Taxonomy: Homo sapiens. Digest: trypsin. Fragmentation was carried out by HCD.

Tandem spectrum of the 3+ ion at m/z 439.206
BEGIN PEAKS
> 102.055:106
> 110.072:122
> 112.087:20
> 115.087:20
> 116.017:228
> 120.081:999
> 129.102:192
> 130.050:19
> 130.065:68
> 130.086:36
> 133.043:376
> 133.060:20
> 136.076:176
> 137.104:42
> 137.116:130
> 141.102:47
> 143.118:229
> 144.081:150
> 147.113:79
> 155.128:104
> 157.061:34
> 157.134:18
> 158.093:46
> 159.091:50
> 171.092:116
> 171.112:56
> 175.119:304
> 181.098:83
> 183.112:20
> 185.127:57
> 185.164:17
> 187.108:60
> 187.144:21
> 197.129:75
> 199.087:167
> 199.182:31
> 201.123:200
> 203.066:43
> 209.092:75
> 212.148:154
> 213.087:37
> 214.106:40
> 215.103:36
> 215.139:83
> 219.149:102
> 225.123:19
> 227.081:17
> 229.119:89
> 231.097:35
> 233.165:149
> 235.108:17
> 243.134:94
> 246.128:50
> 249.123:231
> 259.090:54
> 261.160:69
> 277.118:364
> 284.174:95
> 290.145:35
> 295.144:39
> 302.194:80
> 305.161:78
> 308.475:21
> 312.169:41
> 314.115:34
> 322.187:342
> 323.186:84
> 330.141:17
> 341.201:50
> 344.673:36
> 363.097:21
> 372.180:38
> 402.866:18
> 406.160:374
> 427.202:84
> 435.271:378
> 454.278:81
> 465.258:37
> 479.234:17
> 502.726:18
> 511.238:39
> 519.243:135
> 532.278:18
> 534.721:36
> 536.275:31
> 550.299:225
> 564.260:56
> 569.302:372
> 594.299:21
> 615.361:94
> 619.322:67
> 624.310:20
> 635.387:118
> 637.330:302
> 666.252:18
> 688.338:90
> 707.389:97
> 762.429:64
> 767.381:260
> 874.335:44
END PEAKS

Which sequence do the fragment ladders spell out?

A neutral mass of 1314.596 Da follows from the precursor at m/z 439.206 with charge 3+.

From a start of water plus a proton (19.018), the y ions read from the C-terminal end:
y1 175.119: +156.101 = R
y2 322.187: +147.068 = F
y3 435.271: +113.084 = L/I
y4 550.299: +115.028 = D
y5 637.330: +87.031 = S
End of the y ladder to MH+: 678.27 = residues not identified by this step

Here is the b series, read from the N-terminus and starting from a proton (1.007):
b2 277.118: +276.111 = possibly E + F (order not shown)
b3 406.160: +129.042 = E
b4 519.243: +113.083 = L/I

Across the two ladders, b 519.243 to the complement of y 637.330: 160.04 = C(+57.02)

So far the sequence reads [276.111]ELC[+57.0215]SDLFR, with masses in place of the unread parts. Any L could be I.

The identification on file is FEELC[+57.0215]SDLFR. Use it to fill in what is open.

The gap of 276.111 is FE, calculated 276.111.
The whole peptide comes to 1314.591 Da, against 1314.596 measured.

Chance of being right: 0.99
Assigned peaks:
ion	m/z
immonium E	102.055
immonium R-NH3	112.087
immonium F	120.081
immonium C(cam)	133.043
y1-NH3	158.093
y1	175.119
a2	249.123
b2	277.118
y2-NH3	305.161
y2	322.187
internal C[+57.0215]SD	363.097
b3	406.160
y3	435.271
y8-H2O^2	511.238
b4	519.243
y4	550.299
y5-H2O	619.322
y5	637.330